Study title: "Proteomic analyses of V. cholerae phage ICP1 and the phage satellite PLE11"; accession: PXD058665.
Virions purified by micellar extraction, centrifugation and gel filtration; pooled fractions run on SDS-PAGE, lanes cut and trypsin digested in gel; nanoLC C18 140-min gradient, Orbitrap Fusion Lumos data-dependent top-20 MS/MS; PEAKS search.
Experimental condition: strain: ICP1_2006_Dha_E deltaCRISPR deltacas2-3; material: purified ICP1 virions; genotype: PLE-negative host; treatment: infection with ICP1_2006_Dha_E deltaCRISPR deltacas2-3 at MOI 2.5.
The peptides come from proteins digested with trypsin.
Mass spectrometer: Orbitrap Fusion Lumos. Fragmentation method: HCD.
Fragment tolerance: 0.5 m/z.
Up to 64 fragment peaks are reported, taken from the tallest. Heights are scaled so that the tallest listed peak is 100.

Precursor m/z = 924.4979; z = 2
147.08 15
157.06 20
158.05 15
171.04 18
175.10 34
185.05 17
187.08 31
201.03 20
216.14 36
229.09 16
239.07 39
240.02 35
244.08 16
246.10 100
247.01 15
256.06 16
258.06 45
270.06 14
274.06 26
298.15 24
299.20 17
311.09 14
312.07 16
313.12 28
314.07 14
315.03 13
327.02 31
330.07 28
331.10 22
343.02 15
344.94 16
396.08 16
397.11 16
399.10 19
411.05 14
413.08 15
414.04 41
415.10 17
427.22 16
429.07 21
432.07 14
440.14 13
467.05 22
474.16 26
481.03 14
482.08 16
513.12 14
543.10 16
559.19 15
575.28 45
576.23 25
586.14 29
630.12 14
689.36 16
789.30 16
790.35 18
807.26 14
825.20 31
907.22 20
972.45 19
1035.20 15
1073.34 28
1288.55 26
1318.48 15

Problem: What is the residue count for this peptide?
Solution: The peptide is 18 residues long.

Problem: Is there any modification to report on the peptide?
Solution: No.

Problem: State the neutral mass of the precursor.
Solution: A neutral mass of 1846.981 Da follows from (m/z − 1.00728) × 2.

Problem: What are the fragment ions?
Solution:
147.08: y1 +K
246.10: y2 +V
474.16: y4 +NN
575.28: y5 +T
789.30: y7 +TI
157.06: b2 +GV
258.06: b3 +T
344.94: b4 +S
432.07: b5 +S
229.09: y2-NH3
327.02: b4-H2O
414.04: b5-H2O
513.12: b6-H2O

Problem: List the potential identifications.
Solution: GVTSSVANETITITNNVK
Posterior probability: 0.99

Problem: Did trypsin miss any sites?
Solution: There are none.

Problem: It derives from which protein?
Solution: Putative baseplate component (ORF73, F1D195, Vibrio phage), residues 185 to 202.

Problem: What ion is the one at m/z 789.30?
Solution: Assignment for m/z 789.30: y7, i.e. the last 7 residues (TITNNVK), charge 1+.